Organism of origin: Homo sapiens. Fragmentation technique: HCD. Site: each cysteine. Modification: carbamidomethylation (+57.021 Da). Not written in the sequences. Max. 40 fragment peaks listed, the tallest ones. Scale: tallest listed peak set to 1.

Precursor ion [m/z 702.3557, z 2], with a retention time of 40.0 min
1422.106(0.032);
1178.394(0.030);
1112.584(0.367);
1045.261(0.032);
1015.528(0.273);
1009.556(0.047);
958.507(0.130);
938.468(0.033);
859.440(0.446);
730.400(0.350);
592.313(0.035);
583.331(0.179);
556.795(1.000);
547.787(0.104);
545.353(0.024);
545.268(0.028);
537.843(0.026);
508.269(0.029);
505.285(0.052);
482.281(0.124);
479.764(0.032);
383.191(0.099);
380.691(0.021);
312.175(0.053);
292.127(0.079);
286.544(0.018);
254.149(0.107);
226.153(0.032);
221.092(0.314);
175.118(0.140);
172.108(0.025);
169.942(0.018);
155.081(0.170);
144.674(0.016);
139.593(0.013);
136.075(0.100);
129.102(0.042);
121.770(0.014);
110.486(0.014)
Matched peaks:
mz,ion
556.795,y10++
859.440,y7
1112.584,y10
730.400,y6
221.092,b2
1015.528,y9
583.331,y5
155.081,PG internal
175.118,y1
958.507,y8
482.281,y4
254.149,PGV internal
547.787,y10-H2O++
136.075,immonium Y
383.191,PGVE internal
292.127,b3
312.175,y2
592.313,y11++
479.764,y8++
508.269,y9++
545.268,b6
Possible peptides: {"YGAPGVEFTGLHR": 0.99}
Modified residues: none; Formula: C64H94N18O18; Calculated mass: 1402.6993 Da; Precursor error: -1.8 ppm; Intensity explained: 89%; Source protein: Lethal(2) giant larvae protein homolog 1 (LLGL1, Q15334); Measured neutral mass: 1402.697 Da